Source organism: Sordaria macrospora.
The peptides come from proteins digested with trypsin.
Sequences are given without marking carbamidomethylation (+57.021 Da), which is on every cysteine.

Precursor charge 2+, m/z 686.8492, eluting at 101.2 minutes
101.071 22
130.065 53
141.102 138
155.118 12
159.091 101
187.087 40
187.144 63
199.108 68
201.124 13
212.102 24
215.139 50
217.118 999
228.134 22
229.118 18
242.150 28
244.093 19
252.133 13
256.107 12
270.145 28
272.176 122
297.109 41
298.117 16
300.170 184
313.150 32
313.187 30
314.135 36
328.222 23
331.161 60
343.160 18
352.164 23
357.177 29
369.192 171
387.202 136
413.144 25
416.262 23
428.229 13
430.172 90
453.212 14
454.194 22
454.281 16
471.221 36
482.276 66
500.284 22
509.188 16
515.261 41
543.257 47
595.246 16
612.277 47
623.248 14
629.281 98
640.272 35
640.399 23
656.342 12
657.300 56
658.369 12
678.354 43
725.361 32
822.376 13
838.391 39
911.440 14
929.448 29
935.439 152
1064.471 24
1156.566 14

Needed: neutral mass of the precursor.
1371.684 Da, found by subtracting 1.00728 from the m/z and multiplying the difference by 2.

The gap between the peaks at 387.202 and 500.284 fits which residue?
They sit 113.082 apart, and that matches leucine or isoleucine (L/I) (residue mass 113.084).

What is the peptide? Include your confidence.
{"LWSIWQDLNPT": "99%"}

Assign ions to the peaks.
101.071 [imm. Q]; 159.091 [imm. W]; 199.108 [y2-H2O]; 201.124 [internal SI]; 212.102 [internal NP]; 217.118 [y2]; 228.134 [internal LN]; 229.118 [internal DL]; 244.093 [internal QD]; 272.176 [a2]; 300.170 [b2]; 313.150 [y3-H2O]; 314.135 [y3-NH3]; 331.161 [y3]; 343.160 [internal DLN]; 357.177 [internal QDL]; 369.192 [b3-H2O]; 387.202 [b3]; 428.229 [internal IWQ]; 430.172 [internal WQD]; 471.221 [internal QDLN]; 482.276 [b4-H2O]; 500.284 [b4]; 515.261 [internal SIWQ]; 543.257 [internal IWQD]; 911.440 [b7-H2O]; 929.448 [b7]